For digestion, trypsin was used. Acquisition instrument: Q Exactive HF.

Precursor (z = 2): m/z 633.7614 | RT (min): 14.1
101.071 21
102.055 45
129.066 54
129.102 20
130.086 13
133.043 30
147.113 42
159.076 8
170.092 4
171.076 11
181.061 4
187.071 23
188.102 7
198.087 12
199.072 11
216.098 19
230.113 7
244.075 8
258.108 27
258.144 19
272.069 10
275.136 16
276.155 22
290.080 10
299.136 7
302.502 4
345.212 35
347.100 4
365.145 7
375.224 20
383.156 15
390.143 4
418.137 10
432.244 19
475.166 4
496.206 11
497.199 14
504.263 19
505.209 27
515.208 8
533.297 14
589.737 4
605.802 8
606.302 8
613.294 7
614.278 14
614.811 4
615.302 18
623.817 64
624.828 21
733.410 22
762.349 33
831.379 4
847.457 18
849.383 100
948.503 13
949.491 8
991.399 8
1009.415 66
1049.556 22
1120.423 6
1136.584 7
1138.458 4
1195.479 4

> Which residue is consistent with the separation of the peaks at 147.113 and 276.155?
Spacing 129.042 -> glutamate (E), residue mass 129.043.

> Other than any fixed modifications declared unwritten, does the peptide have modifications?
Yes, it is modified: carbamidomethylation on C4.

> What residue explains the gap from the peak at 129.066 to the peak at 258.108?
With a residue mass of 129.043, glutamate (E) matches the gap of 129.042.

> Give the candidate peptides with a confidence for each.
AGEC(+57.02)SEEEVEK (99%)

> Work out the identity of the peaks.
101.07 a2, 102.06 immonium E, 129.07 b2, 129.10 y1-H2O, 130.09 y1-NH3, 133.04 immonium C(cam), 147.11 y1, 159.08 int. GE-CO, 187.07 int. GE, 230.11 a3, 258.11 b3, 258.14 y2-H2O, 272.07 int. EC(+57.02)-H2O, 276.16 y2, 290.08 int. EC(+57.02), 347.10 int. GEC(+57.02), 375.22 y3, 390.14 a4, 418.14 b4, 475.17 int. SEEE, 496.21 y8-H2O++, 504.26 y4, 505.21 y8++, 589.74 y10-NH3++, 615.30 y5-H2O, 762.35 y6, 831.38 y7-H2O, 849.38 y7, 991.40 y8-H2O, 1009.42 y8, 1120.42 b10, 1138.46 y9, 1195.48 y10
Further peaks fit a co-eluting peptide: QSTTNVTTSPTK, charge 2, m/z 632.82; its peaks: 216.10 b2, 345.21 y3, 432.24 y4, 733.41 y7, 847.46 y8, 948.50 y9, 1136.58 y11